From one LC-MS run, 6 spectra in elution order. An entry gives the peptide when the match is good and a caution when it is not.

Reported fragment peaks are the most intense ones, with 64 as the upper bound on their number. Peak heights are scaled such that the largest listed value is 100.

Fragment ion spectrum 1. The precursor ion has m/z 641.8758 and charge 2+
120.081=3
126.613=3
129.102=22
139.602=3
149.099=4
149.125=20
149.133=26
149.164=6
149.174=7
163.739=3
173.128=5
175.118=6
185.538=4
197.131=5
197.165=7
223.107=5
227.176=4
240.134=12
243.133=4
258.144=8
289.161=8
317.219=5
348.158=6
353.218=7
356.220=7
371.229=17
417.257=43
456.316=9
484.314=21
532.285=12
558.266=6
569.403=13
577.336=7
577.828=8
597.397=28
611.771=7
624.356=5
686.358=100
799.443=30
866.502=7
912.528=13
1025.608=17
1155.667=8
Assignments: [(417.257, "y3"), (532.285, "y4"), (686.358, "y6"), (799.443, "y7"), (912.528, "y8"), (1025.608, "y9"), (577.828, "y10^2+"), (258.144, "b2"), (371.229, "b3"), (484.314, "b4"), (597.397, "b5"), (866.502, "b8"), (129.102, "y1-H2O"), (240.134, "b2-H2O"), (353.218, "b3-H2O"), (456.316, "a4"), (569.403, "a5"), (227.176, "internal LL"), (243.133, "internal EL"), (356.220, "internal ELL")]
Peptide: KELLLPGN(+0.98)NRK
Estimated probability: 0.99
Precursor mass error: -2.7 ppm
Matched intensity: 71%
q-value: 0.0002
Residues whose order the peaks leave open: P6-G7, N9-K11

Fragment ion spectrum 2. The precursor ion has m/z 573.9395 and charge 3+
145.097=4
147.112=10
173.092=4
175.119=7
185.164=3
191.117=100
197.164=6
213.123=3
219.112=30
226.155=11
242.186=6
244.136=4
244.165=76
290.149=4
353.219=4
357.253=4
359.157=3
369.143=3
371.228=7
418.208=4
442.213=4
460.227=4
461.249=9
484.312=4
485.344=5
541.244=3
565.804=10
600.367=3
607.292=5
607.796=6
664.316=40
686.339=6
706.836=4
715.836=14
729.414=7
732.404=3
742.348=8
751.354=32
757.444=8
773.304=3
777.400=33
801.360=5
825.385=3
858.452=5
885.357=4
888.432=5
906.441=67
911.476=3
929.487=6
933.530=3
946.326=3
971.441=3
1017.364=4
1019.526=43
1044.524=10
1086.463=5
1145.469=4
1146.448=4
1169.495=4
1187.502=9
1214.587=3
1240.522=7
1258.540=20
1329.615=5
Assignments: [(147.112, "y1"), (244.165, "y2"), (357.253, "y3"), (485.344, "y4"), (600.367, "y5"), (729.414, "y6"), (858.452, "y7"), (929.487, "y8"), (1044.524, "y9"), (1214.587, "y11"), (607.796, "y11^2+"), (1329.615, "y12"), (715.836, "y13^2+"), (751.354, "y14^2+"), (219.112, "b2"), (290.149, "b3"), (226.155, "y2-H2O"), (911.476, "y8-H2O"), (706.836, "y13-H2O^2+"), (742.348, "y14-H2O^2+"), (773.304, "b8-H2O"), (191.117, "a2"), (145.097, "internal AT-CO"), (173.092, "internal AT"), (242.186, "internal KI")]
Peptide: AFATDST(-18.01)DAEEDKIPK
Estimated probability: 0.40
Close rivals: AFATDS(-18.01)TDAEEDKIPK (0.35); AFATDSTD(-18.01)AEEDKIPK (0.05)

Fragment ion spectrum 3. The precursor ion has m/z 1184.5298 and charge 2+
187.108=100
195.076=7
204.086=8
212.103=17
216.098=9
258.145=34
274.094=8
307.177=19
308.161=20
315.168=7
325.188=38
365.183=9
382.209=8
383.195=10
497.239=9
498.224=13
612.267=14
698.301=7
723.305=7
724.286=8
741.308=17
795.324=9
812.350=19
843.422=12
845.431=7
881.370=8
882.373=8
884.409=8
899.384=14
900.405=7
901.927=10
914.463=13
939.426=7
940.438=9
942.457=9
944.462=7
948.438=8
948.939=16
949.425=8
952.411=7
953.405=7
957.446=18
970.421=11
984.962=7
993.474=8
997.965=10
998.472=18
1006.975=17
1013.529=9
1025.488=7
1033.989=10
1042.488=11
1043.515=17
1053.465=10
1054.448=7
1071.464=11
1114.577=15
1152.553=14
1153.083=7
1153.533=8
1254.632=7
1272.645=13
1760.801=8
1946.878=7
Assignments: [(187.108, "y2"), (258.145, "y3"), (882.373, "y8"), (212.103, "b2"), (325.188, "b3"), (382.209, "b4"), (497.239, "b5"), (612.267, "b6"), (741.308, "b7"), (812.350, "b8"), (899.384, "b9"), (970.421, "b10"), (1071.464, "b11"), (1013.529, "y10-H3PO4"), (195.076, "b2-NH3"), (307.177, "b3-H2O"), (308.161, "b3-NH3"), (365.183, "b4-NH3"), (723.305, "b7-H2O"), (724.286, "b7-NH3"), (795.324, "b8-NH3"), (881.370, "b9-H2O"), (952.411, "b10-H2O"), (1053.465, "b11-H2O"), (1054.448, "b11-NH3"), (957.446, "b19-H3PO4^2+"), (1006.975, "b20-H3PO4^2+"), (1042.488, "b21-H3PO4^2+"), (383.195, "internal PLGD"), (498.224, "internal PLGDD")]
Peptide: NPLGDDEASATVSKTETS(+79.97)QVAPA
Estimated probability: 0.60
Close rivals: NPLGDDEASATVS(+79.97)KTETSQVAPA (0.10); NPLGDDEASATVSKTET(+79.97)SQVAPA (0.05)

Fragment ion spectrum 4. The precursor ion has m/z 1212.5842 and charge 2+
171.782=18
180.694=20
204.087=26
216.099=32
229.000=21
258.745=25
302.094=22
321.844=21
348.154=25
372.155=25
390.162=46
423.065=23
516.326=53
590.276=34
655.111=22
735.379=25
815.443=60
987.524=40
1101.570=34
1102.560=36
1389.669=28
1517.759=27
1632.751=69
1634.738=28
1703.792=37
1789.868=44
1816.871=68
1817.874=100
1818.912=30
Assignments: [(516.326, "b4"), (815.443, "b7"), (987.524, "b9"), (1101.570, "b10"), (1389.669, "b13"), (1632.751, "b15"), (1703.792, "b16"), (1816.871, "b17"), (590.276, "y6-H2O"), (216.099, "internal NT"), (390.162, "internal SSNT"), (1817.874, "b17 iso1")]
Peptide: VLFRPSDTANSSNQDALSSNTSL
Estimated probability: 0.90
Precursor mass error: -1.1 ppm
Matched intensity: 58%
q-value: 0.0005
Termini: one end was not made by the enzyme
Residues whose order the peaks leave open: V1-R4, P5-D7, T8-A9, S11-N13, Q14-D15, S18-L23

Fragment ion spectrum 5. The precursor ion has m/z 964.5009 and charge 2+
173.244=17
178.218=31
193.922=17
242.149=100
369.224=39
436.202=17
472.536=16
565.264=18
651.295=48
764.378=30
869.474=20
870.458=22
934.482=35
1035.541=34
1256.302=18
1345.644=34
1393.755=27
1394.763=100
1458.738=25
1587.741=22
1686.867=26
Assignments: [(436.202, "y4"), (651.295, "y6"), (764.378, "y7"), (934.482, "y9"), (1035.541, "y10"), (1345.644, "y13"), (1458.738, "y14"), (1686.867, "y16"), (242.149, "b2")]
Peptide: LQVELD(-18.01)NVTGLLSQSDSK
Estimated probability: 0.35

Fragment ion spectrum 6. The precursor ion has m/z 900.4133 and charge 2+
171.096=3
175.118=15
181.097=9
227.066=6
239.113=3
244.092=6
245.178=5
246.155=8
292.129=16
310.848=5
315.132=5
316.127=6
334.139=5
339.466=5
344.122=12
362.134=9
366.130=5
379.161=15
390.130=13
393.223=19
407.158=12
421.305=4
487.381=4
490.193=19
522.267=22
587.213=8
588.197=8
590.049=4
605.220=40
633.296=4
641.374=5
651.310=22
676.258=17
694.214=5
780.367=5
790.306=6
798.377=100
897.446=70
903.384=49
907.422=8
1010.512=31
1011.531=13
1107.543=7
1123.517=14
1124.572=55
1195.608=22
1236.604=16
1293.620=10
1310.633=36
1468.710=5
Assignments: [(175.118, "y1"), (246.155, "y2"), (393.223, "y3"), (522.267, "y4"), (651.310, "y5"), (798.377, "y6"), (897.446, "y7"), (1124.572, "y9"), (1195.608, "y10"), (1310.633, "y11"), (362.134, "b3"), (490.193, "b4"), (605.220, "b5"), (676.258, "b6"), (790.306, "b7"), (903.384, "b8"), (633.296, "y5-H2O"), (780.367, "y6-H2O"), (1107.543, "y9-NH3"), (1293.620, "y11-NH3"), (344.122, "b3-H2O"), (587.213, "b5-H2O"), (588.197, "b5-NH3"), (334.139, "a3"), (244.092, "internal QD"), (292.129, "internal YQ"), (315.132, "internal QDA"), (379.161, "internal SYQ"), (407.158, "internal YQD")]
Peptide: (-18.01)-ESYQDANLVFEEFAR
Estimated probability: 0.75

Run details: The sample analysed here came from Homo sapiens. The sample: material: retinal pigment epithelium, organelle-enriched fraction; clinical group: early AMD (Minnesota Grading System stage 2). Peptides were produced with trypsin as the protease. These spectra were measured on Orbitrap Fusion Lumos.